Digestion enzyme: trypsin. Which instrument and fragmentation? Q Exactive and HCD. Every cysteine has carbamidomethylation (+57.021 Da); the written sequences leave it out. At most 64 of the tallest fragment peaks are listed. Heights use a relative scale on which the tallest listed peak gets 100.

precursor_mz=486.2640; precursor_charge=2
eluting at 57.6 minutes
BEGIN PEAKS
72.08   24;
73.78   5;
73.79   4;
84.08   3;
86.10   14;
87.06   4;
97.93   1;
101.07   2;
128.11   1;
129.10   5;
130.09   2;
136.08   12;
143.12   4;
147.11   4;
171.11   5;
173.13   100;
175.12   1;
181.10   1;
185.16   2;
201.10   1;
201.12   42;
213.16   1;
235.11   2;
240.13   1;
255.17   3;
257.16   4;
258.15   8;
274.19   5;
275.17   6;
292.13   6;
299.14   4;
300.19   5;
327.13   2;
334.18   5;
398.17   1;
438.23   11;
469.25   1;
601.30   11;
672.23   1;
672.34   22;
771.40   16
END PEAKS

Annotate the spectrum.
147.11 = y1; 275.17 = y2; 438.23 = y3; 601.30 = y4; 672.34 = y5; 771.40 = y6; 201.12 = b2; 300.19 = b3; 129.10 = y1-H2O; 130.09 = y1-NH3; 257.16 = y2-H2O; 258.15 = y2-NH3; 173.13 = a2; 143.12 = internal VA-CO; 171.11 = internal VA; 185.16 = internal LV-CO; 213.16 = internal LV; 235.11 = internal AY; 292.13 = internal YQ; 299.14 = internal YY-CO; 327.13 = internal YY; 334.18 = internal VAY; 398.17 = internal AYY; 72.08 = imm(V); 84.08 = imm(K-NH3); 86.10 = imm(L/I); 101.07 = imm(Q); 136.08 = imm(Y)

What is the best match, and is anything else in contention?
1. SLVAYYQK - 99%

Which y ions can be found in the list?
y1, y2, y3, y4, y5 and y6.